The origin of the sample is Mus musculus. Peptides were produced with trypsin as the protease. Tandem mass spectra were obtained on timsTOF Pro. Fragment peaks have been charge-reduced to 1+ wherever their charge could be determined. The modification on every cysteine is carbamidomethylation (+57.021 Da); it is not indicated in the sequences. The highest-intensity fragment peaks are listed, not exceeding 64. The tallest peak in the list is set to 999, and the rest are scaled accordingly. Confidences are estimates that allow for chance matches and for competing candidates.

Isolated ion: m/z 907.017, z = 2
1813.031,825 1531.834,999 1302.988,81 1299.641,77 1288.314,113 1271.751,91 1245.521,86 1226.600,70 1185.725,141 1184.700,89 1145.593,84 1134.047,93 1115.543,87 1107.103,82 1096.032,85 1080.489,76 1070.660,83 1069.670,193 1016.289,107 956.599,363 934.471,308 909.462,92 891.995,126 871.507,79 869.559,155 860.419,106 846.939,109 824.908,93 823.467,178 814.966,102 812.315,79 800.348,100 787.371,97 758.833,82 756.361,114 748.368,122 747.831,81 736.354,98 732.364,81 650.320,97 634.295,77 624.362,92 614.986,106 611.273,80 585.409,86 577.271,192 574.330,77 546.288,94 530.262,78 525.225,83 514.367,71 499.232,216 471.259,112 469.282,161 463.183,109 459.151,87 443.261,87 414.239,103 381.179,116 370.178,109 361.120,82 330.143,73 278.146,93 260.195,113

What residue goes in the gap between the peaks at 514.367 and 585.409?
Delta = 71.042; match: alanine (A) (residue mass 71.037).

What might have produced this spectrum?
APLPYSDISGLNALLLR
Reliability: 99%

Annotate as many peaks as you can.
463.183 int. PYSD
471.259 int. PLPY
514.367 y4
585.409 y5
869.559 y8
871.507 y16^2
956.599 y9
1069.670 y10
1184.700 y11
1271.751 y12
1299.641 b13
1531.834 y14
1813.031 precursor